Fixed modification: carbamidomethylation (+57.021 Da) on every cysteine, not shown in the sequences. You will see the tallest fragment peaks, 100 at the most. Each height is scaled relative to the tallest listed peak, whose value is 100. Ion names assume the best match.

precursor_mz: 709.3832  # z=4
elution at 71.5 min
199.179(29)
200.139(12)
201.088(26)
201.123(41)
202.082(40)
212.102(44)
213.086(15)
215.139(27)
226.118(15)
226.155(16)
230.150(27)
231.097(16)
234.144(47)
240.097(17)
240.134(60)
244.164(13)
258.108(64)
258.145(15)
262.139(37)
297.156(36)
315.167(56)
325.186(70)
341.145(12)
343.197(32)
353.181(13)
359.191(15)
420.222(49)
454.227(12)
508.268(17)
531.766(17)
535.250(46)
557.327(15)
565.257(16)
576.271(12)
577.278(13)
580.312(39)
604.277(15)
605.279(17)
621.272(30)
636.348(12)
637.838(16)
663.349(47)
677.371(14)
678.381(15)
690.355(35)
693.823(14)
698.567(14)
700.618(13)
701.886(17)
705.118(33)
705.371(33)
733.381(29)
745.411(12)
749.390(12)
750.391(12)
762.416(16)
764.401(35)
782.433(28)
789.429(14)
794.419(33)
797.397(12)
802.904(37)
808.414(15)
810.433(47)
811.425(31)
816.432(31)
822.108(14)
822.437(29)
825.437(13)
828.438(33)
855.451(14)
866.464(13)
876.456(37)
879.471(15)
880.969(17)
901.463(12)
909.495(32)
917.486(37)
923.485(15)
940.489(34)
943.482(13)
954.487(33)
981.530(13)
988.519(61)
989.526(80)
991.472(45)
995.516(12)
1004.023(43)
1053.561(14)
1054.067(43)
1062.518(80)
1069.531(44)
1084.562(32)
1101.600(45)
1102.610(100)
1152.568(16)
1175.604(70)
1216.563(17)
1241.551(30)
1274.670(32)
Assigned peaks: 201.088 = b2 | 234.144 = y2 | 240.097 = b3-18 | 258.108 = b3 | 343.197 = internal VKD | 353.181 = b4-18 | 359.191 = internal TEK | 420.222 = y3 | 454.227 = b5-18 | 531.766 = y9^2+ | 535.250 = y4 | 637.838 = y11^2+ | 663.349 = y5 | 701.886 = y12^2+ | 705.118 = prec-17^4+ | 705.371 = prec-17^4+ M+1 | 745.411 = y19^3+ | 762.416 = y6 | 810.433 = b8-18 | 811.425 = b8-17 | 816.432 = y14^2+ | 822.108 = y21^3+ | 822.437 = y21^3+ M+1 | 828.438 = b8 | 876.456 = y7 | 880.969 = y15^2+ | 909.495 = b9-18 | 954.487 = y16^2+ | 991.472 = y8 | 995.516 = y17-17^2+ | 1004.023 = y17^2+ | 1053.561 = y18^2+ | 1062.518 = y9 | 1175.604 = y10 | 1274.670 = y11
Putative IDs:
* EAGITEKVVFEQTKVIADNVKDWSK | 90%
Matched intensity: 39% | Backbone bonds with an ion: 20 of 24

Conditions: Derived from Homo sapiens. The sample: clinical group: rheumatoid arthritis; material: CD14+ monocytes; method: LC-MS/MS Q Exactive. Protein cleavage by trypsin. Dissociation method: HCD.